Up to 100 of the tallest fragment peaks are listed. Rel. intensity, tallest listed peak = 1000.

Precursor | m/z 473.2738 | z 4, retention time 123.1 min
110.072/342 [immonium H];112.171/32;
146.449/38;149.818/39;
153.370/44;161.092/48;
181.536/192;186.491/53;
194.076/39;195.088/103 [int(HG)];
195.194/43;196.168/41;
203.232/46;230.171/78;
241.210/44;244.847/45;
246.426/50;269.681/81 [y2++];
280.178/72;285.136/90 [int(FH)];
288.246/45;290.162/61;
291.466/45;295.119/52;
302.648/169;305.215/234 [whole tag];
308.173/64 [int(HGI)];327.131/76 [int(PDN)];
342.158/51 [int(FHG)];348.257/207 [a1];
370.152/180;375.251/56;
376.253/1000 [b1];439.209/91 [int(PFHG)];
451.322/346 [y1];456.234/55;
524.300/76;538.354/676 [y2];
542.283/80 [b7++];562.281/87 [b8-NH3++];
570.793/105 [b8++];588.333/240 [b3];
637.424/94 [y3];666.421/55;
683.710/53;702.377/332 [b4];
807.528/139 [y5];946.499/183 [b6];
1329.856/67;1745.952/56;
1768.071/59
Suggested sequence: [TMTpro]-APDNPFHGIVSK[TMTpro]
Confidence in the match: near certain
Could also be: none found
Monoisotopic mass: 1889.0656 Da | Error: +0.2 ppm | Explained intensity: 70% | Cleavages seen: 9 of 11 | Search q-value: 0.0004 | From protein: Vacuolar protein sorting-associated protein 53 homolog (Vps53, Q8CCB4) | Position in protein: 412-423 | Measured neutral mass: 1889.066 Da | Order not fixed by the main ion series: P2-D3, P5-F6

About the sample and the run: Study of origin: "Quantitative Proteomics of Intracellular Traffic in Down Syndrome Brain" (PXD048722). This sample is of Mus musculus origin. Experimental condition: strain: Ts65Dn x B6C3F1 offspring; material: cerebral cortex synaptic fraction; extract: Triton-insoluble synaptic fraction. Protease: trypsin. Note that the instrument was Orbitrap Fusion.